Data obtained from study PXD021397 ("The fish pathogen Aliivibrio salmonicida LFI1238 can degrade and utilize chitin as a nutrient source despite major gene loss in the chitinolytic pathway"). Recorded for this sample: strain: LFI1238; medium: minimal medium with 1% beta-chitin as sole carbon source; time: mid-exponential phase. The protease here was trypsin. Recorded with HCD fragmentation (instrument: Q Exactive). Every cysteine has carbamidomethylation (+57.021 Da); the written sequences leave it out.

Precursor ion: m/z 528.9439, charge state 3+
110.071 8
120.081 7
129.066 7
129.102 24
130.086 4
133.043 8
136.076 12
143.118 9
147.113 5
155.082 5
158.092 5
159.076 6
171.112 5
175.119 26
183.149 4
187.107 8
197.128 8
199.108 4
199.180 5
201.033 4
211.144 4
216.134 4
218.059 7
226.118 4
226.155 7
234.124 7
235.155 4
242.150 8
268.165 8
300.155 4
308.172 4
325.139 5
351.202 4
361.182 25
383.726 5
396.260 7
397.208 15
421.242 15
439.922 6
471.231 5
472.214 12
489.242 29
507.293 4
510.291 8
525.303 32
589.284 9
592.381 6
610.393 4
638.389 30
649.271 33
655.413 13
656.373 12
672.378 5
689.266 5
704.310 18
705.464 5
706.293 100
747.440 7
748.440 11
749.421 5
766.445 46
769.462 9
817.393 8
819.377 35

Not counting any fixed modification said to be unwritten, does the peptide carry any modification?
No.

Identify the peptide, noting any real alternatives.
1) KPGLELQIGCQGER	near certain

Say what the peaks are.
Imm-C(cam) = 133.043, GL-CO internal = 143.118, PG internal = 155.082, y1-NH3 = 158.092, GL internal = 171.112, y1 = 175.119, GC internal = 218.059, b2 = 226.155, LQ internal = 242.150, PGL internal = 268.165, GLE internal = 300.155, y5 2+ = 325.139, y3 = 361.182, b7 2+ = 383.726, b4 = 396.260, PGLE internal = 397.208, y4-H2O = 471.231, y4-NH3 = 472.214, y4 = 489.242, b5-H2O = 507.293, PGLEL internal = 510.291, b5 = 525.303, a6 = 610.393, b6 = 638.389, y5 = 649.271, y6-NH3 = 689.266, y6 = 706.293, b7-H2O = 748.440, b7-NH3 = 749.421, b7 = 766.445, y7 = 819.377
Probably mixed in: KPM[+15.9949]ALVILDGYGHR (3+), giving y5 = 589.284, y6 = 704.310, b7 = 769.462, y7 = 817.393